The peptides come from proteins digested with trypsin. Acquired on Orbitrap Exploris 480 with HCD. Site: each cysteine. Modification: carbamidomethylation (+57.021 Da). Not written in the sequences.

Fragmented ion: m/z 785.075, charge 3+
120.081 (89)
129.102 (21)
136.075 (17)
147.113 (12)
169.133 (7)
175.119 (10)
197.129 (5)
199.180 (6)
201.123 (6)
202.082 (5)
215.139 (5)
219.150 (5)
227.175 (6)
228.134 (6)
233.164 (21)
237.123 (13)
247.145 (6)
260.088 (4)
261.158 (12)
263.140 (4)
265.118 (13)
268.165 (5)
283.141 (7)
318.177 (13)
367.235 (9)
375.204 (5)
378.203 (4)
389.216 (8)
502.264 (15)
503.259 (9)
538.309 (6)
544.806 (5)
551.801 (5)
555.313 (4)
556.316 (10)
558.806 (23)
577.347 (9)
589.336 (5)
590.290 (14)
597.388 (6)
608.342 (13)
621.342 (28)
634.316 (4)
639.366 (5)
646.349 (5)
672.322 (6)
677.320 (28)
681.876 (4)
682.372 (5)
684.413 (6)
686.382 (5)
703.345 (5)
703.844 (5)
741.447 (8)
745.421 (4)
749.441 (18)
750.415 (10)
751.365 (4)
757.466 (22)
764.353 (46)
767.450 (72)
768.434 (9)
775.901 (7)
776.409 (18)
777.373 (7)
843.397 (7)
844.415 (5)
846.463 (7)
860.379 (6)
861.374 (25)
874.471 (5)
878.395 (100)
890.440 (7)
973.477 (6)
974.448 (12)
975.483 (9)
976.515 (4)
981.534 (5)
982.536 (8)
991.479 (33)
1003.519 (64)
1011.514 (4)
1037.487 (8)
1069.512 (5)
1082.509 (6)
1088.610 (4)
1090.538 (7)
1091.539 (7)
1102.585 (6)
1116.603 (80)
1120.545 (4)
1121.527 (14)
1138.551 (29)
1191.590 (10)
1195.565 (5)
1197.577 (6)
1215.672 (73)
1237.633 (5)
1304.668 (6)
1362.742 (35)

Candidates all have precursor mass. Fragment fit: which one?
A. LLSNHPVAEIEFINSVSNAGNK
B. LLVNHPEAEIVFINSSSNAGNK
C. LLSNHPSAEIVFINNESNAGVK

Answer: B

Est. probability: 99%
Peak annotations: [(878.40, "y9"), (120.08, "imm F"), (1116.60, "b10"), (1215.67, "b11"), (1003.52, "b9"), (764.35, "y8"), (1362.74, "b12"), (991.48, "y10"), (1138.55, "y11"), (677.32, "y7"), (861.37, "y9-17"), (558.81, "b10^2"), (129.10, "y1-18"), (502.26, "b9^2"), (590.29, "y6"), (1121.53, "y11-17"), (608.34, "b11^2"), (318.18, "y3"), (261.16, "y2"), (974.45, "y10-17"), (147.11, "y1"), (577.35, "b5"), (503.26, "y5"), (389.22, "y4"), (775.90, "y15^2"), (860.38, "y9-18"), (228.13, "IN internal"), (199.18, "a2"), (973.48, "y10-18"), (227.18, "b2"), (247.15, "VF internal"), (874.47, "b8"), (682.37, "b12^2 M+1"), (375.20, "FIN internal"), (219.15, "VF-28 internal"), (202.08, "NS internal"), (1088.61, "a10"), (1120.55, "y11-18"), (681.88, "b12^2")]